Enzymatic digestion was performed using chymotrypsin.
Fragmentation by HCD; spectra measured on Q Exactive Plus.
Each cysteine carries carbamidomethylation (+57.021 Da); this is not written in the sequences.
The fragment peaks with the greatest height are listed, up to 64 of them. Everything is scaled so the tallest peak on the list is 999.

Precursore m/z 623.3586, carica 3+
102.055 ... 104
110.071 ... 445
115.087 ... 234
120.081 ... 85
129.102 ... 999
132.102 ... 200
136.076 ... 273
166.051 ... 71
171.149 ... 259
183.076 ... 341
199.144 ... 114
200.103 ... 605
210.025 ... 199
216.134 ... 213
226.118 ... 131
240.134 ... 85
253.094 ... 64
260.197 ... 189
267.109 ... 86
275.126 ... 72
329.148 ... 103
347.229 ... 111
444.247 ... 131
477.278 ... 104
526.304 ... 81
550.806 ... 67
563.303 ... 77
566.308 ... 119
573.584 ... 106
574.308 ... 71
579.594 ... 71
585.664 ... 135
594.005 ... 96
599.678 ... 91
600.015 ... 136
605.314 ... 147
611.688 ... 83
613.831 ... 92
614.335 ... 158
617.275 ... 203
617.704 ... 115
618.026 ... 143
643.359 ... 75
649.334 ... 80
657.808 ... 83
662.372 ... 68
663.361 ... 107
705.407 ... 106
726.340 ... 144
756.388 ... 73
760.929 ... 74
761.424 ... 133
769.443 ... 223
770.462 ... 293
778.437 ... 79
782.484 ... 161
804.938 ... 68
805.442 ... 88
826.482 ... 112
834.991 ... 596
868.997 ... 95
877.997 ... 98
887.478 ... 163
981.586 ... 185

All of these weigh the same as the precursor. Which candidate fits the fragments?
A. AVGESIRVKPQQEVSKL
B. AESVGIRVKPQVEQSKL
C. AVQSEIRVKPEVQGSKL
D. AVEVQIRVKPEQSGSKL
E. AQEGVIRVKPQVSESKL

Option E: AQEGVIRVKPQVSESKL.

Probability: 0.99
Identified fragments: 102.055 immonium E | 132.102 y1 | 183.076 b2-NH3 | 200.103 b2 | 260.197 y2 | 329.148 b3 | 347.229 y3 | 444.247 y8 2+ | 563.303 y5 | 599.678 y16 3+ | 600.015 y16 3+ isotope | 662.372 y6 | 761.424 b14 2+ | 770.462 y14 2+ | 804.938 b15 2+ | 805.442 b15 2+ isotope | 834.991 y15 2+ | 887.478 y8 | 981.586 b9